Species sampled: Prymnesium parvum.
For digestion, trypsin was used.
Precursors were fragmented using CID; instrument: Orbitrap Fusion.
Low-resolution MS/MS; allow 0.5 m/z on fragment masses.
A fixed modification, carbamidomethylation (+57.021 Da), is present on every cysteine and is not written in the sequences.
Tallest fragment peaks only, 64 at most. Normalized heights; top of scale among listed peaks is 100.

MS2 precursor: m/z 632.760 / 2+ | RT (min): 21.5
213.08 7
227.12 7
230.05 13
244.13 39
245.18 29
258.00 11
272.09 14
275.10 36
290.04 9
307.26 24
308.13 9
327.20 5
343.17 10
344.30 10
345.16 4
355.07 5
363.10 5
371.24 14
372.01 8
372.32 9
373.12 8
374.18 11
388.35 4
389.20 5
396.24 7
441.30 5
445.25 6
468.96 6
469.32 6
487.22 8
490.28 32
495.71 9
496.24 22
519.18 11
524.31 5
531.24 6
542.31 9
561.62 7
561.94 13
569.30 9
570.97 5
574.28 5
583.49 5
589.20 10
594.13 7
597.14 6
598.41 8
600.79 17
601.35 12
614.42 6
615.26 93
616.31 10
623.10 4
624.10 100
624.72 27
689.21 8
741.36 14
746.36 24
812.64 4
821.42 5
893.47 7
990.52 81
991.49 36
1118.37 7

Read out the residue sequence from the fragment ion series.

The 2+ precursor at m/z 632.760 corresponds to a neutral mass of 1263.505 Da.

y ladder, starting at 19.018 for water plus a proton, read from the C-terminus:
y2 307.26: +288.24 = tentatively C(+57.02) + K/Q, order unknown
y4 531.24: +223.98 = tentatively H + S, order unknown
y6 689.21: +157.97 = tentatively A + S, or G + T, order unknown
y7 746.36: +57.15 = G
y8 893.47: +147.11 = F
y9 990.52: +97.05 = P
Remaining mass between the last y ion and MH+: 273.99 = tentatively C(+57.02) + N, or H + H, order unknown

b ions read from the N-terminal end; the starting point is a proton (1.007):
b2 275.10: +274.09 = tentatively C(+57.02) + N, or H + H, order unknown
b4 519.18: +244.08 = tentatively D + E, or F + P, or L/I + M, or M(+15.99) + P, order unknown
b 821.42: +302.24 = a gap of unknown composition
b 1118.37: +296.95 = tentatively C(+57.02) + H, order unknown
Subtracting water and the last b ion from MH+: 128.13 = K/Q

The complement of y 531.24 lies 87.14 from b 821.42: S
The complement of y 307.26 lies 136.84 from b 821.42: H
The complement of y 307.26 lies 160.11 from b 1118.37: C(+57.02)

Reading, N- to C-terminus: [274.09 Da]PFG[157.97 Da]SHC(K/Q) (unresolved stretches are given as masses).

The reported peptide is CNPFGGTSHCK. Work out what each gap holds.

274.09 = C(+57.02)N (calculated 274.074)
157.97 = GT (calculated 158.069)
The whole peptide comes to 1263.512 Da, against 1263.505 measured.

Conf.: confident
Matched peaks: 258.00 is b2-NH3, 275.10 is b2, 290.04 is y2-NH3, 307.26 is y2, 344.30 is a3, 355.07 is b3-NH3, 495.71 is y9^2, 519.18 is b4, 531.24 is y4, 614.42 is y5-H2O, 615.26 is b6-H2O or y5-NH3, 624.10 is precursor-H2O^2, 689.21 is y6, 746.36 is y7, 821.42 is b8, 893.47 is y8, 990.52 is y9, 991.49 is y9 isotope, 1118.37 is b10